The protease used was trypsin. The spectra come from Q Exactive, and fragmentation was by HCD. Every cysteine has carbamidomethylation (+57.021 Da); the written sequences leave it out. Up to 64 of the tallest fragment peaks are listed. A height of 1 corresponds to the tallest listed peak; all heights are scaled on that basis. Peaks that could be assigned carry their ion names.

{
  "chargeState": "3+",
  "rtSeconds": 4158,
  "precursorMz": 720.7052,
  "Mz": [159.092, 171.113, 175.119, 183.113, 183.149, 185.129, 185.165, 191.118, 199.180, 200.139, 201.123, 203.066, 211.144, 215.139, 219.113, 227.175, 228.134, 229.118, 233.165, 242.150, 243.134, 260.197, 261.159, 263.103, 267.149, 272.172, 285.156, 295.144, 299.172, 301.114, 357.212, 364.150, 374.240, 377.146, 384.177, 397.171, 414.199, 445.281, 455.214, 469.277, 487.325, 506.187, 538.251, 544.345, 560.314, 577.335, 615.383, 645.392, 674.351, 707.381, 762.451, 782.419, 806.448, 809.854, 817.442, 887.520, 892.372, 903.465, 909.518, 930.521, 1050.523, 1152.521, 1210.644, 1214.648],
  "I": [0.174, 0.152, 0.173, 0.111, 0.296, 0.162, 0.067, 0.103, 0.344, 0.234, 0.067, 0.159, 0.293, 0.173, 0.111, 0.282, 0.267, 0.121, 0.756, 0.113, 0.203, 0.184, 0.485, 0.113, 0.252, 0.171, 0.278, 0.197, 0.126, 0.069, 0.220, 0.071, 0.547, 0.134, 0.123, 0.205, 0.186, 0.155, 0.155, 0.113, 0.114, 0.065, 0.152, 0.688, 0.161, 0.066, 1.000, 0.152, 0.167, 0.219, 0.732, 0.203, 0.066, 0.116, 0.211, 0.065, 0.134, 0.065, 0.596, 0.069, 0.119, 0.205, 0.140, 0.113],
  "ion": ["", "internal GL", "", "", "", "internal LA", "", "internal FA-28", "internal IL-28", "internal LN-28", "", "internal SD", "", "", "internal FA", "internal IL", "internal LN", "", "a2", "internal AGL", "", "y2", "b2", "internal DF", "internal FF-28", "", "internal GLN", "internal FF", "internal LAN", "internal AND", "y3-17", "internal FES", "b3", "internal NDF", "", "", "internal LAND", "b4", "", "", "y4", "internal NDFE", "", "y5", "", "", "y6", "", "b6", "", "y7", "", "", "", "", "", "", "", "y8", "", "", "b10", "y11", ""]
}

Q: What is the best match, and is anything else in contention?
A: FILANDFESDVFFAGLNLK
Probability: 0.99
Alternative assignments: none

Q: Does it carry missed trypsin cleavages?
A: None.

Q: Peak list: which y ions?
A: y2, y4, y5, y6, y7, y8 and y11.

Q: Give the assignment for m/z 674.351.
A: The peak at m/z 674.351 belongs to b6, i.e. the first 6 residues (FILAND), charge 1+.

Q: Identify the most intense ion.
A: m/z 615.383, ion y6, the last 6 residues (AGLNLK), charge 1+.